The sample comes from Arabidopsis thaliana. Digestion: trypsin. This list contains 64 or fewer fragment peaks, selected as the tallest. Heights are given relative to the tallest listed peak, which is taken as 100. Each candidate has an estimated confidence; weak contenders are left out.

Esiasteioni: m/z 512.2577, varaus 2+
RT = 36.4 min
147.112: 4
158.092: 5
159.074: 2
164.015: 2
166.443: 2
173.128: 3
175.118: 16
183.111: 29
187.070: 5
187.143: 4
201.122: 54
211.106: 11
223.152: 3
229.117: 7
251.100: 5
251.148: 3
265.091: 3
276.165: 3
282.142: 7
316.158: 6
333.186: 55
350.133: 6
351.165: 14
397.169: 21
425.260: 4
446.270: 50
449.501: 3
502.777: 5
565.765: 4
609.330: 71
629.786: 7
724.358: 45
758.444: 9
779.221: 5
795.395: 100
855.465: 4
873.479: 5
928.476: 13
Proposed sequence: EVADYLGTR - confident
Molecular formula: C44H70N12O16
Theoretical neutral mass: 1022.5033 Da
Neutral mass: 1022.501 Da
Matched peaks:
- 795.395: y7
- 609.330: y5
- 333.186: y3
- 201.122: a2
- 446.270: y4
- 724.358: y6
- 397.169: b4-H2O
- 175.118: y1
- 211.106: b2-H2O
- 229.117: b2
- 282.142: b3-H2O
- 350.133: internal ADY
- 316.158: y3-NH3
- 187.070: internal AD
- 158.092: y1-NH3
- 276.165: y2
- 159.074: internal GT